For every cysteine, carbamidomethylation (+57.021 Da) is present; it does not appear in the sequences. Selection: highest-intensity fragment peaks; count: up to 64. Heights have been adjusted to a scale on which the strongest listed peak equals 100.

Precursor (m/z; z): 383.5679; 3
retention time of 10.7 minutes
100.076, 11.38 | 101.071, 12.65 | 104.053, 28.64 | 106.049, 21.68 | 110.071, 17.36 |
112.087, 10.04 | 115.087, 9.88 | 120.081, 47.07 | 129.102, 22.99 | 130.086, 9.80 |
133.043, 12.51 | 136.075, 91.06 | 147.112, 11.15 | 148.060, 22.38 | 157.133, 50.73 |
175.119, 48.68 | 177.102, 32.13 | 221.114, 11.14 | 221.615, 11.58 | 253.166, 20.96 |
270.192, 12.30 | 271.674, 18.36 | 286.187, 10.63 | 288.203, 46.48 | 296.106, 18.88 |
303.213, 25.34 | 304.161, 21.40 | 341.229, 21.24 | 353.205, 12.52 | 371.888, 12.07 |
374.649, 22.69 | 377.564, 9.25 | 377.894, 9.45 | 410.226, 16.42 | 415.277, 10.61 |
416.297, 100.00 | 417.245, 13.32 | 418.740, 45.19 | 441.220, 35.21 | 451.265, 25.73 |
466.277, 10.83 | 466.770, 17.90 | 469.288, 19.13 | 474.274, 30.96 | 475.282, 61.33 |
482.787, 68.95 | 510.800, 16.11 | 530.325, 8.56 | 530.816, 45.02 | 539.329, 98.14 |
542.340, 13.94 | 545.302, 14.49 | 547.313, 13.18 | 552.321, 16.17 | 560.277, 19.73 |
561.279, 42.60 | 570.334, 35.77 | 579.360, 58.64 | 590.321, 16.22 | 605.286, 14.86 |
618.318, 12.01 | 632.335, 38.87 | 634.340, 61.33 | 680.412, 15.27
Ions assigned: 101.071 = Imm-Q, 112.087 = Imm-R-NH3, 129.102 = y1-H2O, 130.086 = y1-NH3, 136.075 = Imm-Y, 147.112 = y1, 157.133 = a2, 270.192 = int(LR), 286.187 = y2-NH3, 303.213 = y2, 341.229 = b3, 377.564 = precursor-H2O^3, 377.894 = precursor-NH3^3, 416.297 = y3, 469.288 = b4, 474.274 = y7-NH3^2, 482.787 = y7^2, 530.325 = y8-H2O^2, 530.816 = y8-NH3^2, 539.329 = y8^2, 542.340 = a5, 552.321 = b5-H2O, 570.334 = b5, 579.360 = y4, 680.412 = y5
Assignment: ALRQTYIRK 0.99
Modifications: none | Calculated monoisotopic mass: 1147.6826 Da | Error: -0.6 ppm | Explained intensity: 46% | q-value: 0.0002 | From protein: Myosin-binding protein H-like (MYBPHL, A2RUH7) | Precursor neutral mass: 1147.682 Da

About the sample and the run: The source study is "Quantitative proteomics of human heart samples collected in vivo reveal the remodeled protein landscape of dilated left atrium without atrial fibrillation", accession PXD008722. Sampled organism(s): Homo sapiens. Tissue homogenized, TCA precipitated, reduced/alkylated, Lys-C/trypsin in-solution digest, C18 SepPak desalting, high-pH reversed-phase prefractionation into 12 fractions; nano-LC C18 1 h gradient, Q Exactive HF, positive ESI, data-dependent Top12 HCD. Recorded for this sample: material: right atrium biopsy; clinical group: mitral valve regurgitation; fraction: 11. The peptides come from proteins digested with trypsin. Which fragmentation method? HCD.